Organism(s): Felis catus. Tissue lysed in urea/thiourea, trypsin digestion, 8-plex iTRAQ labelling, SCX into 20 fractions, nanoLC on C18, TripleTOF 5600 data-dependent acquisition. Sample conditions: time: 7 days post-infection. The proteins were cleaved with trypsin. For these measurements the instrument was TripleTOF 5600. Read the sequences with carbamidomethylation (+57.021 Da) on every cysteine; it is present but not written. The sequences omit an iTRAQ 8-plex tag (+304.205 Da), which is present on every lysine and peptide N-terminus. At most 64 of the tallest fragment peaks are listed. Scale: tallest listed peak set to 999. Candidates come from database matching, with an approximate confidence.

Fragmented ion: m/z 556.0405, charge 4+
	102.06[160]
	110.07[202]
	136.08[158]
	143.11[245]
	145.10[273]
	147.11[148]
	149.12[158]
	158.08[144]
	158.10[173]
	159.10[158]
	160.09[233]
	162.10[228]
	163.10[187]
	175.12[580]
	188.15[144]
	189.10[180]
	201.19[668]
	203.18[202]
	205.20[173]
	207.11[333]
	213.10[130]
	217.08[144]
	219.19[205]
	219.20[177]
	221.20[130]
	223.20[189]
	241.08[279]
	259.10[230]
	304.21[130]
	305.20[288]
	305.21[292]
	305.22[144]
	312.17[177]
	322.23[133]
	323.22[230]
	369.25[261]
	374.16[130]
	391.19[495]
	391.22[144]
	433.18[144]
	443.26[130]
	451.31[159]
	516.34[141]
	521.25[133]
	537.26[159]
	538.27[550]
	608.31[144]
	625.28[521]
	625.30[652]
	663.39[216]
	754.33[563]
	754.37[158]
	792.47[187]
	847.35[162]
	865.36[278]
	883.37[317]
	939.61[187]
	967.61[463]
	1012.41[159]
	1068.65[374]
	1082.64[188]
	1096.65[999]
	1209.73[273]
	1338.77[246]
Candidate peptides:
1. KTEELEEESFSER (99%)
Mods: only the fixed ones
Elemental formula: C81[13C]14H153N23[15N]2O35
Precursor mass error: -1.9 ppm
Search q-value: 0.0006
Source protein: Thyroid hormone receptor associated protein 3 (THRAP3, A0ABI7YUA9)
Species: Felis catus
Neutral mass: 2220.133 Da
Ions assigned: 1096.65 is b4, 625.30 is y5, 175.12 is y1, 754.33 is y6, 538.27 is y4, 391.19 is y3, 967.61 is b3, 1068.65 is a4, 883.37 is y7, 865.36 is y7-H2O, 1209.73 is b5, 369.25 is b1++, 1338.77 is b6, 939.61 is a3, 1012.41 is y8, 521.25 is y4-NH3, 374.16 is y3-NH3